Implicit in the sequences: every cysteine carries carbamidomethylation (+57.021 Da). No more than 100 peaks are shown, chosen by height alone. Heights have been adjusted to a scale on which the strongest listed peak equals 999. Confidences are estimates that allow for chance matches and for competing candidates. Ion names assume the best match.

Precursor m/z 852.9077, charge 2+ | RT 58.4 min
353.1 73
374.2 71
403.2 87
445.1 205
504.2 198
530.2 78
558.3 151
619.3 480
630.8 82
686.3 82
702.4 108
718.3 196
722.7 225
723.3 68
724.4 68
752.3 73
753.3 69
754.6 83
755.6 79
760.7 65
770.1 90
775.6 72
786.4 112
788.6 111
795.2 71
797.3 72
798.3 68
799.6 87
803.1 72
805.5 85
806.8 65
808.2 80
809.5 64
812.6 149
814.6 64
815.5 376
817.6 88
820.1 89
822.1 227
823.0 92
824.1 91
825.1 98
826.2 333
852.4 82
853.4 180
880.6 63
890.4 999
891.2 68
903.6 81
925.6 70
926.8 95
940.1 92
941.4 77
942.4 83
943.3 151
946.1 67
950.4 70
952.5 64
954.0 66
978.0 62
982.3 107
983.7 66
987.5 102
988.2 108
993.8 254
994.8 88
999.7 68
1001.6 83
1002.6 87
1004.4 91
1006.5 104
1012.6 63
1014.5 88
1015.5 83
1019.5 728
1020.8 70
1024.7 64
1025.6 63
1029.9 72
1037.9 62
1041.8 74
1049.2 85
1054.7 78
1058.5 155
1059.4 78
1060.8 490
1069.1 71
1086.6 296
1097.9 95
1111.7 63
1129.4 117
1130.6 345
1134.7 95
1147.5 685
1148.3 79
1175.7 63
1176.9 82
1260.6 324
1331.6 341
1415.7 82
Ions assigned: no ion series assigned
Rank 1: unassigned

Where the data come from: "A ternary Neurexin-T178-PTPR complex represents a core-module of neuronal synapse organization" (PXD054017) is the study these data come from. Species in the dataset: Mus musculus and Rattus norvegicus. The sample: material: brain membrane fraction; treatment: affinity purification with anti-NRX1A; method: Orbitrap Elite, CID top10. Digestion protease: trypsin. Fragmentation: CID. Fragment tolerance: 0.5 m/z.